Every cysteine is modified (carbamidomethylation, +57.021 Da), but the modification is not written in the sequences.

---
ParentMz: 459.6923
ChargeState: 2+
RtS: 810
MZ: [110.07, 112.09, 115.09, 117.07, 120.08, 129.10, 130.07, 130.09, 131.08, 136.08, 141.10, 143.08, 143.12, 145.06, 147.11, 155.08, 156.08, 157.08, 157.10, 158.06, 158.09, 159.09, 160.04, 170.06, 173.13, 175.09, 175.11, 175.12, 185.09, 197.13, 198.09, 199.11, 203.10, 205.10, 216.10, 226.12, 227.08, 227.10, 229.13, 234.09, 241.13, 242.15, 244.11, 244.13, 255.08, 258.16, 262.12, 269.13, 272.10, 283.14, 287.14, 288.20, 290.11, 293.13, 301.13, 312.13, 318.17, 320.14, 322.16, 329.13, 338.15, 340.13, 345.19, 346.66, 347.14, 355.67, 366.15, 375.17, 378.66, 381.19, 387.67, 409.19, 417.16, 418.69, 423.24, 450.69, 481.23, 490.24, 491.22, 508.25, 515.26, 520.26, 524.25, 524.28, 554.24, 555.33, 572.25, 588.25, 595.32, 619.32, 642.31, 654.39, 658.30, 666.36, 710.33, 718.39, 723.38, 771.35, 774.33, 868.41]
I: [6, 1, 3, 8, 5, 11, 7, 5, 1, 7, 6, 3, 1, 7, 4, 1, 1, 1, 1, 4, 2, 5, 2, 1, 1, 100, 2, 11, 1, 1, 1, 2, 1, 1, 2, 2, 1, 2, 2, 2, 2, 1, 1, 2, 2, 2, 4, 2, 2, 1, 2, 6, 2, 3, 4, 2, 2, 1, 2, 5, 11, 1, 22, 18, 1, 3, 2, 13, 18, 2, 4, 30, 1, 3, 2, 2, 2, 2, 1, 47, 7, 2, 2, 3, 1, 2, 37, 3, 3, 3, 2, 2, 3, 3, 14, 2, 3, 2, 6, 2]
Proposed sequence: GSWYSM[Dioxidation]R - 0.30 / none of these - 0.70
Measured neutral mass: 917.370 Da
Peaks accounted for: 112.09 is immonium R-17, 117.07 is a2, 136.08 is immonium Y, 145.06 is b2, 158.09 is y1-17, 159.09 is immonium W, 175.12 is y1, 320.14 is y2-18, 338.15 is y2, 378.66 is y5-18(2+), 387.67 is y5(2+), 450.69 is parent-18(2+), 588.25 is y4, 774.33 is y5

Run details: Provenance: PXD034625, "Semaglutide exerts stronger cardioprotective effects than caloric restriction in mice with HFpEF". This one is from Mus musculus. The sample: material: blood plasma. The proteins had been digested by trypsin. MS/MS fragmentation: HCD.